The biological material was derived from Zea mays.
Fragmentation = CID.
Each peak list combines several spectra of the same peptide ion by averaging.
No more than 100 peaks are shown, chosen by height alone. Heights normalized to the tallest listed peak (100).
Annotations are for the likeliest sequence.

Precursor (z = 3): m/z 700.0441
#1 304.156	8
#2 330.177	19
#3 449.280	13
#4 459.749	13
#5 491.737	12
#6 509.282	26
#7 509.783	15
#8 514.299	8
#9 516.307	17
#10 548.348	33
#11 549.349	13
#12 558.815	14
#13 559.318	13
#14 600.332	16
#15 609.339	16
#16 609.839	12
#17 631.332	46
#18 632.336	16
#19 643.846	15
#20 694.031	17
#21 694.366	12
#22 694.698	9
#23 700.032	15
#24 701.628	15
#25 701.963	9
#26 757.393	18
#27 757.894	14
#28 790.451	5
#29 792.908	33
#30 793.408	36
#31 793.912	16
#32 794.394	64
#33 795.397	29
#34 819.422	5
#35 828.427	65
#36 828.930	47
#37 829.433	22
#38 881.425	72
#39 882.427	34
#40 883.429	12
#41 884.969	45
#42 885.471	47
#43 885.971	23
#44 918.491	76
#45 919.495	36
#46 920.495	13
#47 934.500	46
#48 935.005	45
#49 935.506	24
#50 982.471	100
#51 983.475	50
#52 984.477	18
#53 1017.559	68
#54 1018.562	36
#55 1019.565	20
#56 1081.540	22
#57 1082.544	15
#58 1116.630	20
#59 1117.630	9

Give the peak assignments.
ion	m/z
y_2 +ER	304.156
y_4 +VL	516.307
y_5 +D	631.332
y_6 +Y	794.394
y_7 +S	881.425
y_8 +T	982.471
y_8++	491.737
y_9 +V	1081.540
b_4	449.280
b_5 +V	548.348
b_9	918.491
b_9++	459.749
b_10 +V	1017.559
b_10++	509.282
b_11 +V	1116.630
b_11++	558.815
b_12++ +T	609.339
b_12-H2O++	600.332
b_13-H2O++	643.846
parent-H2O+++	694.031
parent+++	700.032
b_10++ isotope	509.783
b_5 isotope	549.349
b_11++ isotope	559.318
b_12++ isotope	609.839
y_5 isotope	632.336
parent-H2O+++ isotope	694.366
parent-H2O+++ 2nd isotope	694.698
y_6 isotope	795.397
y_7 isotope	882.427
y_7 2nd isotope	883.429
b_9 isotope	919.495
b_9 2nd isotope	920.495
y_8 isotope	983.475
y_8 2nd isotope	984.477
b_10 isotope	1018.562
b_10 2nd isotope	1019.565
y_9 isotope	1082.544
b_11 isotope	1117.630

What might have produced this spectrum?
VLVHVPSGEVVTSYDVLER
Confidence: confident
Other candidates: none found

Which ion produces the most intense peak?
Identity of m/z 982.471: y_8 - the last 8 residues (TSYDVLER), charge 1+.